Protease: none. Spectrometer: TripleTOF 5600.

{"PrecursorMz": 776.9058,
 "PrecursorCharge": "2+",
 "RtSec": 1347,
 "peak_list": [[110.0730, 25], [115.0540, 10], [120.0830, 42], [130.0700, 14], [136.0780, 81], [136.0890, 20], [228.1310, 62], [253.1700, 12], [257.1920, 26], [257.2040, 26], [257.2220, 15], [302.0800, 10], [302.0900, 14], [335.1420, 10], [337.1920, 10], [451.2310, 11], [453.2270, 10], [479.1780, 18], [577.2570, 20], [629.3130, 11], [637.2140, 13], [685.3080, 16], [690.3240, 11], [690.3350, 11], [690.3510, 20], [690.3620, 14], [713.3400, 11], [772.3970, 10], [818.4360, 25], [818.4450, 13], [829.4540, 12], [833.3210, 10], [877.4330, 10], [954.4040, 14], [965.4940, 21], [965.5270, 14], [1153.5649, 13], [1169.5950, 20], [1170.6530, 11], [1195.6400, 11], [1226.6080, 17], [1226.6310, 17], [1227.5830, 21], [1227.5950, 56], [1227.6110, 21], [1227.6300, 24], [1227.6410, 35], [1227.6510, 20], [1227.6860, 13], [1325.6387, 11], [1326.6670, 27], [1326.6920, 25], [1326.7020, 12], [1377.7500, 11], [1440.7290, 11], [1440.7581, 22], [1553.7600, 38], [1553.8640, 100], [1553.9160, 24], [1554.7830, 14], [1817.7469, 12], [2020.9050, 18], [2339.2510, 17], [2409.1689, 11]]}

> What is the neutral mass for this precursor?
It comes to 1551.797 Da, via (m/z − 1.00728) × 2.

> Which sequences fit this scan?
INVGGFFKLRSGEE (prob. 0.99)

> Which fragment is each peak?
228.13 -> b2, 120.08 -> imm F, 818.44 -> y7, 965.49 -> y8, 1169.60 -> y10, 577.26 -> y5, 1226.61 -> y11, 690.34 -> y6

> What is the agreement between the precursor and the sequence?
Error in ppm: -4.8 (calculated m/z 776.9095).

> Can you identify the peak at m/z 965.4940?
Ion: y8. m/z: 965.4940. Corresponds to the last 8 residues (FKLRSGEE), charge 1+.